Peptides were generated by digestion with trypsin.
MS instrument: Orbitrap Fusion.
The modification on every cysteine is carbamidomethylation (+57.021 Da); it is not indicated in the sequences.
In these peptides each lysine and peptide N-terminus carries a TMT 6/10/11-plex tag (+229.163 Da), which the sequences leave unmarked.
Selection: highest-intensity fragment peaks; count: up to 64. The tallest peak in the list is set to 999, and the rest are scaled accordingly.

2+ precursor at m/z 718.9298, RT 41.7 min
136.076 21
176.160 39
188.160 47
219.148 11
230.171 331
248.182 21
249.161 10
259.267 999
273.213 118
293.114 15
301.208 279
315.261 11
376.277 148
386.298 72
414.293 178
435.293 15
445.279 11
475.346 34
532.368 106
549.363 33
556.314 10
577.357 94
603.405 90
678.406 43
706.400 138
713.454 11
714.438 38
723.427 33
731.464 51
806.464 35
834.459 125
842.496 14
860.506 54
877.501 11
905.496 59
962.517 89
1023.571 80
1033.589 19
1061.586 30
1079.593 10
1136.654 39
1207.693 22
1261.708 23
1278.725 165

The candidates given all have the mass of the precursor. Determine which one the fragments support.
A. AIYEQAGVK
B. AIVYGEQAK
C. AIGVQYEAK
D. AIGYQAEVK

Answer: A
Matched b and y ions stand at 16 for A, 6 for B, 6 for C and 8 for D.

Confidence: 0.99
Ion assignments: y1 376.277, y2 475.346, y3 532.368, y4 603.405, y5 731.464, y6 860.506, y7 1023.571, y8 1136.654, b1 301.208, b2 414.293, b3 577.357, b4 706.400, b5 834.459, b6 905.496, b7 962.517, b8 1061.586, y5-NH3 714.438, y6-H2O 842.496, a1 273.213, a2 386.298, a3 549.363, a4 678.406, a5 806.464, a6 877.501, a8 1033.589, internal-YE 293.114, imm. Y 136.076, tag ion 230.171